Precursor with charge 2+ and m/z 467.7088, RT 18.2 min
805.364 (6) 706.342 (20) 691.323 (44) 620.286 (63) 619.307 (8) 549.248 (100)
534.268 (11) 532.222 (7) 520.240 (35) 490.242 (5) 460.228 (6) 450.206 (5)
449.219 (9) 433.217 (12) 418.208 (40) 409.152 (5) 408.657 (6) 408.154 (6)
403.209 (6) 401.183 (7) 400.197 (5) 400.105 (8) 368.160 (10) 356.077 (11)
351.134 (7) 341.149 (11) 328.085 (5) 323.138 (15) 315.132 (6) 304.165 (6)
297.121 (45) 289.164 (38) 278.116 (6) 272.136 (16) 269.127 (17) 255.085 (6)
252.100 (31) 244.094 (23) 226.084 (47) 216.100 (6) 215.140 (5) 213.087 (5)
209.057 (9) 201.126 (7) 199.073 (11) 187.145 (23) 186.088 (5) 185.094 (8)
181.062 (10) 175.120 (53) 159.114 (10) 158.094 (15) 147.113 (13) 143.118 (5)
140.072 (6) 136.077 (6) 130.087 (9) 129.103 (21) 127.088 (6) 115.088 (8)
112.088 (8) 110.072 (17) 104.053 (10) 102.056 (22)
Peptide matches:
* ENAAMENR (prob. 99%)
PTMs: none | Elemental formula: C35H59N13O15S | Calculated monoisotopic mass: 933.3974 Da | Precursor error: +6.0 ppm | Matched intensity: 57% | Cleavages seen: 7 of 7 | Observed mass: 933.403 Da
Marked peaks: 549.248 -> y(4), 620.286 -> y(5), 175.120 -> y(1), 226.084 -> b(2)-H2O, 297.121 -> b(3)-H2O, 691.323 -> y(6), 418.208 -> y(3), 289.164 -> y(2), 244.094 -> b(2), 102.056 -> a(1), 272.136 -> y(2)-NH3, 158.094 -> y(1)-NH3, 368.160 -> b(4)-H2O, 104.053 -> immonium M, 112.088 -> immonium R-NH3, 532.222 -> y(4)-NH3, 401.183 -> y(3)-NH3, 805.364 -> y(7), 315.132 -> b(3), 216.100 -> a(2), 186.088 -> internal NA, 400.197 -> y(3)-H2O

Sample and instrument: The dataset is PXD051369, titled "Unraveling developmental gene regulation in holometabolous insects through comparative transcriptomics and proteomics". organism=Bombyx mori. The sample: material: whole animal; time: egg, freshly laid (white); stage: egg. Digested with trypsin. Note that the data were acquired on Orbitrap Exploris 480 with HCD fragmentation.